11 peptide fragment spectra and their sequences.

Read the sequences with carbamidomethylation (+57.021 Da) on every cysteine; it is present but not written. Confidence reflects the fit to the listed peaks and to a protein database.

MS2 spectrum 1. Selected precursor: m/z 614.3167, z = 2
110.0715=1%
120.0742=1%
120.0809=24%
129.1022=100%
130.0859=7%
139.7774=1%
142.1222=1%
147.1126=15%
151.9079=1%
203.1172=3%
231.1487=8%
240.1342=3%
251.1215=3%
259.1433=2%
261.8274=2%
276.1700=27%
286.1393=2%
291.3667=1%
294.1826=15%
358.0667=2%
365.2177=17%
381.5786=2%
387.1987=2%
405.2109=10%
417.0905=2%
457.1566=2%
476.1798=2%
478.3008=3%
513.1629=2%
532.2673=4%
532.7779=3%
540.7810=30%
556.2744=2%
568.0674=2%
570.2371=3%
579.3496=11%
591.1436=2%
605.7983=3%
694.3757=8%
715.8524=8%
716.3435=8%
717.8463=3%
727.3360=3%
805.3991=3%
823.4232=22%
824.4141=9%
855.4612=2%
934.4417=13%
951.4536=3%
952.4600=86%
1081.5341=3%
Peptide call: FKEEN[Deamidated]TIAFK
Assignment confidence: secure, 99%
Alternatives: n/a
PTMs: deamidation on N5
Monoisotopic mass: 1226.6183 Da
Precursor mass error: +0.4 ppm
Matched intensity: 80%
Taxon: Homo sapiens
Neutral mass: 1226.619 Da
Ions assigned:
110.0715=1% [none]
120.0742=1% [none]
120.0809=24% [F immonium]
129.1022=100% [y1-H2O+]
130.0859=7% [y1-NH3+]
139.7774=1% [none]
142.1222=1% [none]
147.1126=15% [y1+]
151.9079=1% [none]
203.1172=3% [none]
231.1487=8% [none]
240.1342=3% [none]
251.1215=3% [none]
259.1433=2% [b2-NH3+]
261.8274=2% [none]
276.1700=27% [b2+]
286.1393=2% [none]
291.3667=1% [none]
294.1826=15% [y2+]
358.0667=2% [none]
365.2177=17% [y3+]
381.5786=2% [none]
387.1987=2% [b3-H2O+]
405.2109=10% [b3+]
417.0905=2% [none]
457.1566=2% [none]
476.1798=2% [none]
478.3008=3% [y4+]
513.1629=2% [none]
532.2673=4% [none]
532.7779=3% [none]
540.7810=30% [y9++]
556.2744=2% [none]
568.0674=2% [none]
570.2371=3% [none]
579.3496=11% [y5+]
591.1436=2% [none]
605.7983=3% [prec-NH3++]
694.3757=8% [y6+]
715.8524=8% [none]
716.3435=8% [none]
717.8463=3% [none]
727.3360=3% [none]
805.3991=3% [none]
823.4232=22% [y7+]
824.4141=9% [none]
855.4612=2% [none]
934.4417=13% [b8+]
951.4536=3% [none]
952.4600=86% [y8+]
1081.5341=3% [none]

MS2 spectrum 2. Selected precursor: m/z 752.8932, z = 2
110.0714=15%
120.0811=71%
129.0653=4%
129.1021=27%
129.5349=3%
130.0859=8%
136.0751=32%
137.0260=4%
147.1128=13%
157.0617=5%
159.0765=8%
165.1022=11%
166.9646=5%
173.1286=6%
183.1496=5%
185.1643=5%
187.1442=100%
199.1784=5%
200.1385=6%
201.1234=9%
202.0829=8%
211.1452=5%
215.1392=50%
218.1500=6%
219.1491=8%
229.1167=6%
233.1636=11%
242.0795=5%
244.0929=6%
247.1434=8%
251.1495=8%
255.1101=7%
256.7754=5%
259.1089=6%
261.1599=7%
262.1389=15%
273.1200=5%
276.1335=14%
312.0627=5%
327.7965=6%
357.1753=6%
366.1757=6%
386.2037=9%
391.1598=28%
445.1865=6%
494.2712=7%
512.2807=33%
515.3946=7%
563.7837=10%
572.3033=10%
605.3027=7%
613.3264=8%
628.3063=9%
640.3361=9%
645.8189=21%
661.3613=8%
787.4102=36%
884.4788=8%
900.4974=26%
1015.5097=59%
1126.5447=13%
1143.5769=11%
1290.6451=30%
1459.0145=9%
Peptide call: TLFQDIFQHLDK
Assignment confidence: secure, 99%
Alternatives: n/a
PTMs: none
Monoisotopic mass: 1503.7722 Da
Precursor mass error: -0.2 ppm
Matched intensity: 74%
Taxon: Homo sapiens
Neutral mass: 1503.772 Da
Ions assigned:
110.0714=15% [H immonium]
120.0811=71% [F immonium]
129.0653=4% [none]
129.1021=27% [y1-H2O+]
129.5349=3% [none]
130.0859=8% [y1-NH3+]
136.0751=32% [none]
137.0260=4% [none]
147.1128=13% [y1+]
157.0617=5% [none]
159.0765=8% [none]
165.1022=11% [none]
166.9646=5% [none]
173.1286=6% [none]
183.1496=5% [none]
185.1643=5% [none]
187.1442=100% [a2+]
199.1784=5% [none]
200.1385=6% [none]
201.1234=9% [internal-DI-CO]
202.0829=8% [none]
211.1452=5% [none]
215.1392=50% [b2+]
218.1500=6% [none]
219.1491=8% [none]
229.1167=6% [internal-DI]
233.1636=11% [internal-LF-CO]
242.0795=5% [none]
244.0929=6% [internal-QD]
247.1434=8% [none]
251.1495=8% [internal-HL]
255.1101=7% [none]
256.7754=5% [none]
259.1089=6% [none]
261.1599=7% [internal-LF]
262.1389=15% [y2+]
273.1200=5% [none]
276.1335=14% [internal-FQ]
312.0627=5% [none]
327.7965=6% [none]
357.1753=6% [internal-QDI]
366.1757=6% [internal-HLD]
386.2037=9% [none]
391.1598=28% [internal-FQD]
445.1865=6% [none]
494.2712=7% [y4-H2O+]
512.2807=33% [y4+]
515.3946=7% [none]
563.7837=10% [y9-NH3++]
572.3033=10% [none]
605.3027=7% [b5+]
613.3264=8% [b10-H2O++]
628.3063=9% [none]
640.3361=9% [y5+]
645.8189=21% [y10++]
661.3613=8% [none]
787.4102=36% [y6+]
884.4788=8% [none]
900.4974=26% [y7+]
1015.5097=59% [y8+]
1126.5447=13% [y9-NH3+]
1143.5769=11% [y9+]
1290.6451=30% [y10+]
1459.0145=9% [none]

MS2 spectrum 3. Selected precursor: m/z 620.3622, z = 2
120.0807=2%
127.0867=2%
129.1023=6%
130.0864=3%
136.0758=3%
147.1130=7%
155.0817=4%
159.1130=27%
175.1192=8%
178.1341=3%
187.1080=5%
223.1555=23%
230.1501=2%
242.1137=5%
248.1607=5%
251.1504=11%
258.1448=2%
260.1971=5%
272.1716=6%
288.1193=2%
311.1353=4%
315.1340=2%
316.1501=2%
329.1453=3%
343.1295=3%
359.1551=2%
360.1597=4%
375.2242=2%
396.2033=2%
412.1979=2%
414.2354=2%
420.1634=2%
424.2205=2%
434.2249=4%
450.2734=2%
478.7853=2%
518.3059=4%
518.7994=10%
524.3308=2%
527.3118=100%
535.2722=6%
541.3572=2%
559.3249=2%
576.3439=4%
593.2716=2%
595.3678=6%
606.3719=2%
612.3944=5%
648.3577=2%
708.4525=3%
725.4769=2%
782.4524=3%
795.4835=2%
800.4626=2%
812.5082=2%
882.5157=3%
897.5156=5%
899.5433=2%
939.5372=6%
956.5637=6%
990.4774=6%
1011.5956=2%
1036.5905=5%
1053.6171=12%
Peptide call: SVPGSSIALRPR
Assignment confidence: secure, 99%
Alternatives: n/a
PTMs: none
Monoisotopic mass: 1238.7095 Da
Precursor mass error: +0.3 ppm
Matched intensity: 62%
Taxon: Homo sapiens
Neutral mass: 1238.710 Da
Ions assigned:
120.0807=2% [none]
127.0867=2% [internal-PG-CO]
129.1023=6% [none]
130.0864=3% [none]
136.0758=3% [none]
147.1130=7% [none]
155.0817=4% [internal-PG]
159.1130=27% [a2+]
175.1192=8% [y1+]
178.1341=3% [none]
187.1080=5% [b2+]
223.1555=23% [none]
230.1501=2% [none]
242.1137=5% [internal-PGS]
248.1607=5% [none]
251.1504=11% [none]
258.1448=2% [none]
260.1971=5% [none]
272.1716=6% [y2+]
288.1193=2% [none]
311.1353=4% [none]
315.1340=2% [none]
316.1501=2% [none]
329.1453=3% [internal-PGSS]
343.1295=3% [none]
359.1551=2% [none]
360.1597=4% [none]
375.2242=2% [none]
396.2033=2% [none]
412.1979=2% [none]
414.2354=2% [none]
420.1634=2% [none]
424.2205=2% [none]
434.2249=4% [none]
450.2734=2% [y8++]
478.7853=2% [y9++]
518.3059=4% [y10-H2O++]
518.7994=10% [y10-NH3++]
524.3308=2% [y4-NH3+]
527.3118=100% [y10++]
535.2722=6% [none]
541.3572=2% [y4+]
559.3249=2% [none]
576.3439=4% [none]
593.2716=2% [none]
595.3678=6% [y5-NH3+]
606.3719=2% [none]
612.3944=5% [y5+]
648.3577=2% [none]
708.4525=3% [y6-NH3+]
725.4769=2% [y6+]
782.4524=3% [none]
795.4835=2% [y7-NH3+]
800.4626=2% [none]
812.5082=2% [y7+]
882.5157=3% [y8-NH3+]
897.5156=5% [none]
899.5433=2% [y8+]
939.5372=6% [y9-NH3+]
956.5637=6% [y9+]
990.4774=6% [none]
1011.5956=2% [none]
1036.5905=5% [y10-NH3+]
1053.6171=12% [y10+]

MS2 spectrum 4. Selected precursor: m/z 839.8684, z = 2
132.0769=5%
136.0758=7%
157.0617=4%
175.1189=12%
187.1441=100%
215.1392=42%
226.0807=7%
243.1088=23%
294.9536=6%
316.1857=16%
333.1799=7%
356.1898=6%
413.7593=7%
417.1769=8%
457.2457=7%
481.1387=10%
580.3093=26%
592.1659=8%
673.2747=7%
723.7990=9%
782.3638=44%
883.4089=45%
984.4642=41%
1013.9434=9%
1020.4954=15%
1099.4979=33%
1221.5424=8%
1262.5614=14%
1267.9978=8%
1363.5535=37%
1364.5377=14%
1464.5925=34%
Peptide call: [Acetyl]-ITCYDTTSDEYLR
Assignment confidence: secure, 99%
Alternatives: n/a
PTMs: acetylation on the N-terminus
Monoisotopic mass: 1677.7192 Da
Precursor mass error: +1.8 ppm
Matched intensity: 37%
Taxon: Homo sapiens
Neutral mass: 1677.722 Da
Ions assigned:
132.0769=5% [none]
136.0758=7% [Y immonium]
157.0617=4% [none]
175.1189=12% [y1+]
187.1441=100% [none]
215.1392=42% [none]
226.0807=7% [none]
243.1088=23% [none]
294.9536=6% [none]
316.1857=16% [none]
333.1799=7% [none]
356.1898=6% [none]
413.7593=7% [none]
417.1769=8% [b3+]
457.2457=7% [none]
481.1387=10% [none]
580.3093=26% [y4+]
592.1659=8% [none]
673.2747=7% [none]
723.7990=9% [none]
782.3638=44% [y6+]
883.4089=45% [y7+]
984.4642=41% [y8+]
1013.9434=9% [none]
1020.4954=15% [none]
1099.4979=33% [y9+]
1221.5424=8% [none]
1262.5614=14% [y10+]
1267.9978=8% [none]
1363.5535=37% [none]
1364.5377=14% [none]
1464.5925=34% [none]

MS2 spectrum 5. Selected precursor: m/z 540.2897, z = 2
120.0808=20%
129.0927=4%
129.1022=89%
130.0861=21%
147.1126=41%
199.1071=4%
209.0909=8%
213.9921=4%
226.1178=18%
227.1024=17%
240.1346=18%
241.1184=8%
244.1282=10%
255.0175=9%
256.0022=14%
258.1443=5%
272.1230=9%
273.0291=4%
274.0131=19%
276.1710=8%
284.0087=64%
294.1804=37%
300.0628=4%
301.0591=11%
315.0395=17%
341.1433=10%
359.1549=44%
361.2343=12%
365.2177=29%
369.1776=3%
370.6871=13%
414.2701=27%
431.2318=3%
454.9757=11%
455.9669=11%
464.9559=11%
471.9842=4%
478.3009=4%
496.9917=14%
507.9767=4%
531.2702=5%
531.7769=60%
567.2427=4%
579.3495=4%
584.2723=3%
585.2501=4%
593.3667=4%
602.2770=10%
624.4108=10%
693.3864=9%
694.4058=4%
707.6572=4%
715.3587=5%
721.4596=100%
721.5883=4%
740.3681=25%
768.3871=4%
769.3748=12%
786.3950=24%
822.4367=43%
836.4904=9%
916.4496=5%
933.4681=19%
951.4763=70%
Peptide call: KEENTIAFK
Assignment confidence: secure, 99%
Alternatives: n/a
PTMs: none
Monoisotopic mass: 1078.5659 Da
Precursor mass error: -1.0 ppm
Matched intensity: 50%
Taxon: Homo sapiens
Neutral mass: 1078.565 Da
Ions assigned:
120.0808=20% [F immonium]
129.0927=4% [none]
129.1022=89% [y1-H2O+]
130.0861=21% [y1-NH3+]
147.1126=41% [y1+]
199.1071=4% [none]
209.0909=8% [none]
213.9921=4% [none]
226.1178=18% [none]
227.1024=17% [none]
240.1346=18% [b2-H2O+]
241.1184=8% [b2-NH3+]
244.1282=10% [none]
255.0175=9% [none]
256.0022=14% [none]
258.1443=5% [b2+]
272.1230=9% [none]
273.0291=4% [none]
274.0131=19% [none]
276.1710=8% [y2-H2O+]
284.0087=64% [none]
294.1804=37% [y2+]
300.0628=4% [none]
301.0591=11% [none]
315.0395=17% [none]
341.1433=10% [none]
359.1549=44% [none]
361.2343=12% [none]
365.2177=29% [y3+]
369.1776=3% [b3-H2O+]
370.6871=13% [none]
414.2701=27% [none]
431.2318=3% [none]
454.9757=11% [none]
455.9669=11% [none]
464.9559=11% [none]
471.9842=4% [none]
478.3009=4% [y4+]
496.9917=14% [none]
507.9767=4% [none]
531.2702=5% [none]
531.7769=60% [prec-NH3++]
567.2427=4% [none]
579.3495=4% [y5+]
584.2723=3% [b5-H2O+]
585.2501=4% [b5-NH3+]
593.3667=4% [none]
602.2770=10% [b5+]
624.4108=10% [none]
693.3864=9% [y6+]
694.4058=4% [none]
707.6572=4% [none]
715.3587=5% [b6+]
721.4596=100% [none]
721.5883=4% [none]
740.3681=25% [none]
768.3871=4% [b7-H2O+]
769.3748=12% [b7-NH3+]
786.3950=24% [b7+]
822.4367=43% [y7+]
836.4904=9% [none]
916.4496=5% [none]
933.4681=19% [b8+]
951.4763=70% [y8+]

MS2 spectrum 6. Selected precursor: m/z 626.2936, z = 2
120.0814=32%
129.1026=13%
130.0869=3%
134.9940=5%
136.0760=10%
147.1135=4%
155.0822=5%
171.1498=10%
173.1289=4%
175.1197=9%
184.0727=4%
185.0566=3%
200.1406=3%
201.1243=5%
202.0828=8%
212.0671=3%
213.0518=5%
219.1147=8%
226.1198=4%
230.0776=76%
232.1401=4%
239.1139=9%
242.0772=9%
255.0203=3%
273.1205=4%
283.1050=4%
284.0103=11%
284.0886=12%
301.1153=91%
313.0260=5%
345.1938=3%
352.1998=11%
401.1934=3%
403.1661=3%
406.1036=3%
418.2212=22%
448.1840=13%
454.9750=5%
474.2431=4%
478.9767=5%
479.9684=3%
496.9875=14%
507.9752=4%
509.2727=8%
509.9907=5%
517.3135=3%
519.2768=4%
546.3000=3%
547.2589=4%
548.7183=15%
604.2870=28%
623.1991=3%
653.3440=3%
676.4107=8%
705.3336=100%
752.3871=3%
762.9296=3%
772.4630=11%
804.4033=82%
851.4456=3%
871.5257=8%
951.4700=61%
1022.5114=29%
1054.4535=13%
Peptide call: NDAFVTGEWGR
Assignment confidence: secure, 99%
Alternatives: n/a
PTMs: none
Monoisotopic mass: 1250.5680 Da
Precursor mass error: +3.7 ppm
Matched intensity: 60%
Taxon: Homo sapiens
Neutral mass: 1250.573 Da
Ions assigned:
120.0814=32% [F immonium]
129.1026=13% [none]
130.0869=3% [none]
134.9940=5% [none]
136.0760=10% [none]
147.1135=4% [none]
155.0822=5% [none]
171.1498=10% [none]
173.1289=4% [internal-VT-CO]
175.1197=9% [y1+]
184.0727=4% [none]
185.0566=3% [none]
200.1406=3% [none]
201.1243=5% [internal-VT]
202.0828=8% [a2+]
212.0671=3% [b2-H2O+]
213.0518=5% [b2-NH3+]
219.1147=8% [internal-AF]
226.1198=4% [none]
230.0776=76% [b2+]
232.1401=4% [y2+]
239.1139=9% [none]
242.0772=9% [none]
255.0203=3% [none]
273.1205=4% [a3+]
283.1050=4% [b3-H2O+]
284.0103=11% [none]
284.0886=12% [b3-NH3+]
301.1153=91% [b3+]
313.0260=5% [none]
345.1938=3% [none]
352.1998=11% [none]
401.1934=3% [y3-NH3+]
403.1661=3% [none]
406.1036=3% [none]
418.2212=22% [y3+]
448.1840=13% [b4+]
454.9750=5% [none]
474.2431=4% [none]
478.9767=5% [none]
479.9684=3% [none]
496.9875=14% [none]
507.9752=4% [none]
509.2727=8% [none]
509.9907=5% [none]
517.3135=3% [none]
519.2768=4% [none]
546.3000=3% [none]
547.2589=4% [b5+]
548.7183=15% [none]
604.2870=28% [y5+]
623.1991=3% [none]
653.3440=3% [none]
676.4107=8% [none]
705.3336=100% [none]
752.3871=3% [none]
762.9296=3% [none]
772.4630=11% [none]
804.4033=82% [y7+]
851.4456=3% [none]
871.5257=8% [none]
951.4700=61% [y8+]
1022.5114=29% [y9+]
1054.4535=13% [none]

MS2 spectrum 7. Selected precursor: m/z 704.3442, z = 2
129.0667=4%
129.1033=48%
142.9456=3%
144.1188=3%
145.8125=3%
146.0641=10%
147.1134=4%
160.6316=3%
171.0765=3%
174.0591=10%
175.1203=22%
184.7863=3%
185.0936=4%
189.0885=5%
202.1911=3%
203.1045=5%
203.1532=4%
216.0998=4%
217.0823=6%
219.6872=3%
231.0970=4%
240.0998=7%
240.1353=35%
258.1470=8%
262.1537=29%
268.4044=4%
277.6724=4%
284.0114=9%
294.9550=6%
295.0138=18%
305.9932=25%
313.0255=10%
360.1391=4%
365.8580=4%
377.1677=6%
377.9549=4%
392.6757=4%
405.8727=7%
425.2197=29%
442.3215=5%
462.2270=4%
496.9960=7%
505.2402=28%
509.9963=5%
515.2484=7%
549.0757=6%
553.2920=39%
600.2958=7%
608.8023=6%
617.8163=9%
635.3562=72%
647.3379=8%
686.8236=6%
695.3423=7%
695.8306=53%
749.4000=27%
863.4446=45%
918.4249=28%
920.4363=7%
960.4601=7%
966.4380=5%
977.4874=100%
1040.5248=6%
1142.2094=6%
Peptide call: [Acetyl]-MEKNNNPLYSR
Assignment confidence: secure, 99%
Alternatives: n/a
PTMs: acetylation on the N-terminus
Monoisotopic mass: 1406.6612 Da
Precursor mass error: +8.9 ppm
Matched intensity: 58%
Taxon: Homo sapiens
Neutral mass: 1406.674 Da
Ions assigned:
129.0667=4% [none]
129.1033=48% [none]
142.9456=3% [none]
144.1188=3% [none]
145.8125=3% [none]
146.0641=10% [a1+]
147.1134=4% [none]
160.6316=3% [none]
171.0765=3% [none]
174.0591=10% [b1+]
175.1203=22% [y1+]
184.7863=3% [none]
185.0936=4% [none]
189.0885=5% [none]
202.1911=3% [none]
203.1045=5% [none]
203.1532=4% [none]
216.0998=4% [none]
217.0823=6% [none]
219.6872=3% [none]
231.0970=4% [none]
240.0998=7% [none]
240.1353=35% [internal-EK-H2O]
258.1470=8% [internal-EK]
262.1537=29% [y2+]
268.4044=4% [none]
277.6724=4% [none]
284.0114=9% [none]
294.9550=6% [none]
295.0138=18% [none]
305.9932=25% [none]
313.0255=10% [none]
360.1391=4% [none]
365.8580=4% [none]
377.1677=6% [none]
377.9549=4% [none]
392.6757=4% [none]
405.8727=7% [none]
425.2197=29% [y3+]
442.3215=5% [none]
462.2270=4% [none]
496.9960=7% [none]
505.2402=28% [none]
509.9963=5% [none]
515.2484=7% [none]
549.0757=6% [none]
553.2920=39% [y9++]
600.2958=7% [none]
608.8023=6% [none]
617.8163=9% [y10++]
635.3562=72% [y5+]
647.3379=8% [none]
686.8236=6% [none]
695.3423=7% [prec-H2O++]
695.8306=53% [prec-NH3++]
749.4000=27% [y6+]
863.4446=45% [y7+]
918.4249=28% [none]
920.4363=7% [none]
960.4601=7% [y8-NH3+]
966.4380=5% [b8-NH3+]
977.4874=100% [y8+]
1040.5248=6% [none]
1142.2094=6% [none]

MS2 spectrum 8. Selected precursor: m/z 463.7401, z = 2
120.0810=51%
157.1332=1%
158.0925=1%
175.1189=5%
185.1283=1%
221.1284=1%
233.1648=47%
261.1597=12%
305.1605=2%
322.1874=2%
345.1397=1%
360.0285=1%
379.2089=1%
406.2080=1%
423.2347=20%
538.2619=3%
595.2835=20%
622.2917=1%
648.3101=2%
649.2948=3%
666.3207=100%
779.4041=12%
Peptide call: FLAGDTFR
Assignment confidence: secure, 99%
Alternatives: n/a
PTMs: none
Monoisotopic mass: 925.4658 Da
Precursor mass error: -0.1 ppm
Matched intensity: 98%
Taxon: Homo sapiens
Neutral mass: 925.466 Da
Ions assigned:
120.0810=51% [F immonium]
157.1332=1% [internal-LA-CO]
158.0925=1% [y1-NH3+]
175.1189=5% [y1+]
185.1283=1% [internal-LA]
221.1284=1% [none]
233.1648=47% [a2+]
261.1597=12% [b2+]
305.1605=2% [y2-NH3+]
322.1874=2% [y2+]
345.1397=1% [internal-AGDT]
360.0285=1% [none]
379.2089=1% [none]
406.2080=1% [y3-NH3+]
423.2347=20% [y3+]
538.2619=3% [y4+]
595.2835=20% [y5+]
622.2917=1% [none]
648.3101=2% [y6-H2O+]
649.2948=3% [y6-NH3+]
666.3207=100% [y6+]
779.4041=12% [y7+]

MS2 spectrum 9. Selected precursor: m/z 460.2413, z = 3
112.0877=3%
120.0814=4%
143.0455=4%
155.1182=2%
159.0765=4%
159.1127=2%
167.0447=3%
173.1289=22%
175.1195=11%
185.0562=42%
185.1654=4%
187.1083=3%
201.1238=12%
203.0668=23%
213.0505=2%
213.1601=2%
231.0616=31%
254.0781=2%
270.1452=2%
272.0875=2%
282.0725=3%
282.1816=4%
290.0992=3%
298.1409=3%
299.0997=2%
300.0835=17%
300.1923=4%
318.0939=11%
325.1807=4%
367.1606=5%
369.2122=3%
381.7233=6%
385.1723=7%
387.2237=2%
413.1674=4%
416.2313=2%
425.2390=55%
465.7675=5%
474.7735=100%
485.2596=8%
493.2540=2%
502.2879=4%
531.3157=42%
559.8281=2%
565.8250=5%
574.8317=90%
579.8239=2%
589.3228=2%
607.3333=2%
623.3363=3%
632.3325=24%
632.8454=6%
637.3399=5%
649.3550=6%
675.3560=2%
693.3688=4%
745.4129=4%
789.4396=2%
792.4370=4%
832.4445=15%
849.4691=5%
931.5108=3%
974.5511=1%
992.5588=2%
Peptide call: DDSLVSIFGNRR
Assignment confidence: secure, 99%
Alternatives: n/a
PTMs: none
Monoisotopic mass: 1377.7001 Da
Precursor mass error: +1.4 ppm
Matched intensity: 79%
Taxon: Homo sapiens
Neutral mass: 1377.702 Da
Ions assigned:
112.0877=3% [R-NH3 immonium]
120.0814=4% [F immonium]
143.0455=4% [none]
155.1182=2% [none]
159.0765=4% [none]
159.1127=2% [internal-VS-CO]
167.0447=3% [none]
173.1289=22% [internal-SL-CO]
175.1195=11% [y1+]
185.0562=42% [none]
185.1654=4% [internal-LV-CO]
187.1083=3% [internal-VS]
201.1238=12% [internal-SL]
203.0668=23% [a2+]
213.0505=2% [b2-H2O+]
213.1601=2% [internal-LV]
231.0616=31% [b2+]
254.0781=2% [none]
270.1452=2% [none]
272.0875=2% [none]
282.0725=3% [none]
282.1816=4% [internal-SLV-H2O]
290.0992=3% [a3+]
298.1409=3% [none]
299.0997=2% [none]
300.0835=17% [b3-H2O+]
300.1923=4% [internal-SLV]
318.0939=11% [b3+]
325.1807=4% [y5++]
367.1606=5% [none]
369.2122=3% [none]
381.7233=6% [y6++]
385.1723=7% [none]
387.2237=2% [internal-SLVS]
413.1674=4% [b4-H2O+]
416.2313=2% [y7-H2O++]
425.2390=55% [y7++]
465.7675=5% [y8-H2O++]
474.7735=100% [y8++]
485.2596=8% [y4-NH3+]
493.2540=2% [none]
502.2879=4% [y4+]
531.3157=42% [y9++]
559.8281=2% [none]
565.8250=5% [y10-H2O++]
574.8317=90% [y10++]
579.8239=2% [none]
589.3228=2% [none]
607.3333=2% [none]
623.3363=3% [y11-H2O++]
632.3325=24% [none]
632.8454=6% [none]
637.3399=5% [none]
649.3550=6% [y5+]
675.3560=2% [none]
693.3688=4% [none]
745.4129=4% [y6-NH3+]
789.4396=2% [none]
792.4370=4% [none]
832.4445=15% [y7-NH3+]
849.4691=5% [y7+]
931.5108=3% [y8-NH3+]
974.5511=1% [none]
992.5588=2% [none]

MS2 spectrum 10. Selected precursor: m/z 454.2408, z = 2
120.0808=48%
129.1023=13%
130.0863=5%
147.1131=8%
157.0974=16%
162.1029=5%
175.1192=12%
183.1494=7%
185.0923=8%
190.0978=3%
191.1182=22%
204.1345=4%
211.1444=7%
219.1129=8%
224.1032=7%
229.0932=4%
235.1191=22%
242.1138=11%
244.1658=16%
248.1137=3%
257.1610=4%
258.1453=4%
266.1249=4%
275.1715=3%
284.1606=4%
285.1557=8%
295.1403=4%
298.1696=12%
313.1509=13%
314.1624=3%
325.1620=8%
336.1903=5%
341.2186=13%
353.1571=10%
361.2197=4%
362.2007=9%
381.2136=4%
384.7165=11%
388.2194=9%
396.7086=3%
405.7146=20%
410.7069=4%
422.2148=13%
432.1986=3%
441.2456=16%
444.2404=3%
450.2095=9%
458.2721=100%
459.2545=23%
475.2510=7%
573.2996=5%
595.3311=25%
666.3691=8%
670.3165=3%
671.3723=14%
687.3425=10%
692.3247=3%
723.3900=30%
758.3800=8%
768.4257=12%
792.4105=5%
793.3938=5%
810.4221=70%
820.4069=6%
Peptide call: PSGAHPSVR
Assignment confidence: secure, 99%
Alternatives: n/a
PTMs: none
Monoisotopic mass: 906.4672 Da
Precursor mass error: -0.1 ppm
Matched intensity: 57%
Taxon: Homo sapiens
Neutral mass: 906.467 Da
Ions assigned:
120.0808=48% [none]
129.1023=13% [none]
130.0863=5% [none]
147.1131=8% [none]
157.0974=16% [a2+]
162.1029=5% [none]
175.1192=12% [y1+]
183.1494=7% [none]
185.0923=8% [b2+]
190.0978=3% [none]
191.1182=22% [none]
204.1345=4% [none]
211.1444=7% [none]
219.1129=8% [none]
224.1032=7% [b3-H2O+]
229.0932=4% [none]
235.1191=22% [none]
242.1138=11% [b3+]
244.1658=16% [none]
248.1137=3% [none]
257.1610=4% [y2-NH3+]
258.1453=4% [none]
266.1249=4% [internal-GAH]
275.1715=3% [none]
284.1606=4% [internal-PSV]
285.1557=8% [a4+]
295.1403=4% [b4-H2O+]
298.1696=12% [y5++]
313.1509=13% [b4+]
314.1624=3% [none]
325.1620=8% [none]
336.1903=5% [none]
341.2186=13% [none]
353.1571=10% [internal-SGAH]
361.2197=4% [y3+]
362.2007=9% [y7++]
381.2136=4% [none]
384.7165=11% [none]
388.2194=9% [none]
396.7086=3% [y8-H2O++]
405.7146=20% [y8++]
410.7069=4% [none]
422.2148=13% [a5+]
432.1986=3% [b5-H2O+]
441.2456=16% [y4-NH3+]
444.2404=3% [none]
450.2095=9% [b5+]
458.2721=100% [y4+]
459.2545=23% [none]
475.2510=7% [none]
573.2996=5% [none]
595.3311=25% [y5+]
666.3691=8% [y6+]
670.3165=3% [none]
671.3723=14% [none]
687.3425=10% [none]
692.3247=3% [none]
723.3900=30% [y7+]
758.3800=8% [none]
768.4257=12% [none]
792.4105=5% [y8-H2O+]
793.3938=5% [y8-NH3+]
810.4221=70% [y8+]
820.4069=6% [none]
Looks chimeric with: HPPVSPSGK [z=2] - y1+ 147.1131, y2+ 204.1345, b2+ 235.1191, y4+ 388.2194, y5+ 475.2510, y7+ 671.3723, y8+ 768.4257

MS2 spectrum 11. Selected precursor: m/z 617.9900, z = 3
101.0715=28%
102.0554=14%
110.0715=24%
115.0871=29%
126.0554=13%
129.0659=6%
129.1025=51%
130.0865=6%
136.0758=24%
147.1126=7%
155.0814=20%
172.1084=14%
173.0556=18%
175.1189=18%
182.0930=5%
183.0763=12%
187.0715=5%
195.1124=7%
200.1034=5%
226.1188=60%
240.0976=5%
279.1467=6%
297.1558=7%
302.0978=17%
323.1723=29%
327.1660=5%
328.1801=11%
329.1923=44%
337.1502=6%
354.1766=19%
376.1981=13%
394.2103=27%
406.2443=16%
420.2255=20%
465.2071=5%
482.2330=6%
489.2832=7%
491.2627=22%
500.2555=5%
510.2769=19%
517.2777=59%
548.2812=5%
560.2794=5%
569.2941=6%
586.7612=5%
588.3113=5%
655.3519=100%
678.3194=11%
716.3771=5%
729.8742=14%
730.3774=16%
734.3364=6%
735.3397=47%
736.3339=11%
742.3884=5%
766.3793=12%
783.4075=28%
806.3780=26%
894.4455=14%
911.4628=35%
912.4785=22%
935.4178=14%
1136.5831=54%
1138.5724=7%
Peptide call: QAPPPPQPQQQPQTGPR
Assignment confidence: secure, 99%
Alternatives: n/a
PTMs: none
Monoisotopic mass: 1850.9387 Da
Precursor mass error: +5.1 ppm
Matched intensity: 63%
Taxon: Homo sapiens
Neutral mass: 1850.948 Da
Ions assigned:
101.0715=28% [a1+]
102.0554=14% [none]
110.0715=24% [none]
115.0871=29% [none]
126.0554=13% [none]
129.0659=6% [none]
129.1025=51% [none]
130.0865=6% [none]
136.0758=24% [none]
147.1126=7% [none]
155.0814=20% [internal-GP]
172.1084=14% [a2+]
173.0556=18% [none]
175.1189=18% [y1+]
182.0930=5% [b2-H2O+]
183.0763=12% [b2-NH3+]
187.0715=5% [none]
195.1124=7% [internal-PP]
200.1034=5% [b2+]
226.1188=60% [internal-PQ]
240.0976=5% [none]
279.1467=6% [b3-H2O+]
297.1558=7% [b3+]
302.0978=17% [none]
323.1723=29% [internal-PPQ]
327.1660=5% [internal-PQT]
328.1801=11% [y6++]
329.1923=44% [y3+]
337.1502=6% [none]
354.1766=19% [internal-QPQ]
376.1981=13% [b4-H2O+]
394.2103=27% [b4+]
406.2443=16% [none]
420.2255=20% [internal-PPPQ]
465.2071=5% [none]
482.2330=6% [internal-QPQQ]
489.2832=7% [none]
491.2627=22% [b5+]
500.2555=5% [none]
510.2769=19% [none]
517.2777=59% [internal-PPPPQ]
548.2812=5% [internal-PPQPQ]
560.2794=5% [y10-NH3++]
569.2941=6% [none]
586.7612=5% [none]
588.3113=5% [b6+]
655.3519=100% [y6+]
678.3194=11% [none]
716.3771=5% [b7+]
729.8742=14% [y13++]
730.3774=16% [y13++ 13C]
734.3364=6% [none]
735.3397=47% [none]
736.3339=11% [none]
742.3884=5% [none]
766.3793=12% [y7-NH3+]
783.4075=28% [y7+]
806.3780=26% [none]
894.4455=14% [y8-NH3+]
911.4628=35% [y8+]
912.4785=22% [none]
935.4178=14% [none]
1136.5831=54% [y10+]
1138.5724=7% [none]

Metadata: organism=Homo sapiens. MS2 fragmentation method: HCD.